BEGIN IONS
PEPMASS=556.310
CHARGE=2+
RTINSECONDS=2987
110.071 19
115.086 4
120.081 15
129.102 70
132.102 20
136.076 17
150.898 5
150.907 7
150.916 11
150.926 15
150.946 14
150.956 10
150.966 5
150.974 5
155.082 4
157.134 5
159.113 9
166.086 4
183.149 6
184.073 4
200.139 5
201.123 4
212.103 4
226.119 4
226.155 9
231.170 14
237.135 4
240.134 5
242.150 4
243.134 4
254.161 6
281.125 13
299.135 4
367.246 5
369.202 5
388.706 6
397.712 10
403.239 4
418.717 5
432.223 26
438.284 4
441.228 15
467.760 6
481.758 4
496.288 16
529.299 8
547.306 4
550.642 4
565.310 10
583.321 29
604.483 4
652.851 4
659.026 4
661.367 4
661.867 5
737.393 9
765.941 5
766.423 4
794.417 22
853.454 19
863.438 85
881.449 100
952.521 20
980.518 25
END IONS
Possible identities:
1) RPIESPGGSVL (confidence 99%)
Chemical formula: C48H82N14O16
Intensity explained: 60%
Bond coverage: 8 of 10
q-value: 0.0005
Organism: Homo sapiens
Neutral mass: 1110.605 Da
Residues whose order the peaks leave open: R1-P2, P6-G7
Explained peaks: 132.102 y1, 155.082 int PG, 212.103 int PGG, 231.170 y2, 237.135 b2-17, 243.134 int IE, 254.161 b2, 299.135 int SPGG, 367.246 b3, 369.202 b7^2, 388.706 b8-18^2, 397.712 b8^2, 432.223 b9-18^2, 441.228 b9^2, 481.758 b10-18^2, 496.288 b4, 529.299 y6, 547.306 precursor-18^2, 565.310 b5-18, 583.321 b5, 737.393 b7, 766.423 a8, 794.417 b8, 853.454 a9, 863.438 b9-18, 881.449 b9, 952.521 a10, 980.518 b10

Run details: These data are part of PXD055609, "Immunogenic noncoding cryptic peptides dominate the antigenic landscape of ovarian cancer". The sample originates from Homo sapiens. The study asks whether HLA class I presents immunogenic cryptic peptides from noncoding genomic regions in ovarian cancer. HLA-I immunopeptidomics combined with RNA sequencing was applied to five metastatic ovarian tumors, and prioritized cryptic peptides were tested for stimulation of autologous CD8+ T cells. The sample: clinical group: metastatic ovarian cancer; extract: HLA class I immunopeptidome. The peptides went into the measurement without being digested by a protease. MS/MS on Orbitrap Eclipse, fragmentation by HCD.